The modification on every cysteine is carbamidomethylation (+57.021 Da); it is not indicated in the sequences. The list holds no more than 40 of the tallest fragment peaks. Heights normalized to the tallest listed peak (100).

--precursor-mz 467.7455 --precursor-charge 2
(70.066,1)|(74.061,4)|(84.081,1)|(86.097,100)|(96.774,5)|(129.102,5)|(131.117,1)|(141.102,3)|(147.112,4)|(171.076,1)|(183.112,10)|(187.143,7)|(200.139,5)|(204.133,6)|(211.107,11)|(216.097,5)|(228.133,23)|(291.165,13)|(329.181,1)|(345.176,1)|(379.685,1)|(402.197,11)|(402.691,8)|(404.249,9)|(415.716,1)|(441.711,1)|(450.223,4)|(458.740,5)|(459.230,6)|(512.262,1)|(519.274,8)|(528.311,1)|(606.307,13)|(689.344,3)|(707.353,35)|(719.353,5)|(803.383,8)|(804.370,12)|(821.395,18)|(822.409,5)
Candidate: LNTSDLSGK 99%
Modifications: none | Chemical formula: C38H67N11O16 | Calculated monoisotopic mass: 933.4767 Da | Intensity explained: 87% | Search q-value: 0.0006 | Precursor neutral mass: 933.476 Da | Residues whose order the peaks leave open: none
Ion assignments:
147.112 → y1
204.133 → y2
291.165 → y3
404.249 → y4
519.274 → y5
606.307 → y6
707.353 → y7
821.395 → y8
228.133 → b2
329.181 → b3
129.102 → y1-H2O
689.344 → y7-H2O
345.176 → y7-H2O++
803.383 → y8-H2O
804.370 → y8-NH3
402.197 → y8-H2O++
402.691 → y8-NH3++
211.107 → b2-NH3
200.139 → a2
458.740 → precursor-H2O++
459.230 → precursor-NH3++
216.097 → NT internal
74.061 → imm. T
84.081 → imm. K-NH3
86.097 → imm. L/I

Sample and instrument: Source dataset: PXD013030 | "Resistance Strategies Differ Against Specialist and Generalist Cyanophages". Recorded for this sample: organism: Synechococcus; treatment: cyanophage infection. Protease for the digest: trypsin. Fragmentation was carried out by HCD, with Q Exactive as the instrument.